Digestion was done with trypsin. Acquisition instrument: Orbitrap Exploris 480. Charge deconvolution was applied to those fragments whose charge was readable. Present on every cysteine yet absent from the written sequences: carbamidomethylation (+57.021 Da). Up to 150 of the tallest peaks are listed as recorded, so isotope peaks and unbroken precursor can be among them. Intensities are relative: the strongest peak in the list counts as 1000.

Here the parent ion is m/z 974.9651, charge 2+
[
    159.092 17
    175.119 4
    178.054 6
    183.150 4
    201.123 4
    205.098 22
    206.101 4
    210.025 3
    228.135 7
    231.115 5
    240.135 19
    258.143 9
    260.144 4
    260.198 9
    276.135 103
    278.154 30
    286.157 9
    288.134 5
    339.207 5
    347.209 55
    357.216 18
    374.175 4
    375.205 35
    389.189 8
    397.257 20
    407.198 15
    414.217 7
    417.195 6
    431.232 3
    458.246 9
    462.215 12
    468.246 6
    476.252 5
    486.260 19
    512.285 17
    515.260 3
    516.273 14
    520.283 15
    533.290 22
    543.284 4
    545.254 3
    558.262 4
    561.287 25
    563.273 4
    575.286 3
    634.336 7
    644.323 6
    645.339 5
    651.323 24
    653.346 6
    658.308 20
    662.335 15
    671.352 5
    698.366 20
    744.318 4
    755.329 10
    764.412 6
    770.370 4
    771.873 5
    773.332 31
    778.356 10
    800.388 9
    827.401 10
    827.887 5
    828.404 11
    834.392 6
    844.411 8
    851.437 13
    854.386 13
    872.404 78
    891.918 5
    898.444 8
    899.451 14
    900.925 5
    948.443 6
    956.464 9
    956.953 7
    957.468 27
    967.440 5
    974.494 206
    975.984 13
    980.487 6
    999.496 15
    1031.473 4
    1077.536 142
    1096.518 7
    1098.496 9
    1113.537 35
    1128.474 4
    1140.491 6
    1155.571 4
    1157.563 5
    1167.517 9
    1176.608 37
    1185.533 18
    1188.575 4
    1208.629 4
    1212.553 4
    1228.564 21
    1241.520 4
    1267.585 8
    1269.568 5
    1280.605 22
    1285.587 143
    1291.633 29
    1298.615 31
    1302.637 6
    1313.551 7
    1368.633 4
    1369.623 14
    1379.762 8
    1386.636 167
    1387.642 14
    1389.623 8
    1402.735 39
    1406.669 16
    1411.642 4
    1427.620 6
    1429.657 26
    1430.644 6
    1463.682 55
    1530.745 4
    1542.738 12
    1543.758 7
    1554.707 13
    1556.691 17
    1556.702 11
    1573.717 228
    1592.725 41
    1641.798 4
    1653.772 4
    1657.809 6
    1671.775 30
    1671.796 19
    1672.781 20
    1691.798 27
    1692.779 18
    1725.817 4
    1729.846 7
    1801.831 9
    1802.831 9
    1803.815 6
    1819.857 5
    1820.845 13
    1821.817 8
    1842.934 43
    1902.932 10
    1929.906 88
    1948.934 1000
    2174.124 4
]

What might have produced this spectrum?
KEVEGDDVPESIMLEMK, probability 99%

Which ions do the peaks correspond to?
1948.934 p, 1077.536 y9, 872.404 b8, 1463.682 y13, 1592.725 y14, 1176.608 y10, 1298.615 b12, 773.332 b7, 1671.775 b15, 278.154 y2, 1291.633 y11, 1691.798 y15, 1429.657 b13, 651.323 y5, 1280.605 b12-H2O, 1672.781 b15 13C, 658.308 b6, 486.260 b4, 240.135 b2-H2O, 357.216 b3, 1185.533 b11, 1406.669 y12, 407.198 y3, 520.283 y4, 851.437 y7, 854.386 b8-H2O, 1820.845 y16, 1542.738 b14, 755.329 b7-H2O, 1098.496 b10, 1167.517 b11-H2O, 258.143 b2, 844.411 a8, 389.189 y3-H2O, 1389.623 y12-NH3, 468.246 b4-H2O, 980.487 y8, 764.412 y6, 771.873 b14++, 827.887 b15-NH3++, 339.207 b3-H2O, 543.284 b5, 1411.642 b13-H2O, 1653.772 b15-H2O, 260.144 y2-H2O, 558.262 int PESIM, 374.175 int MLE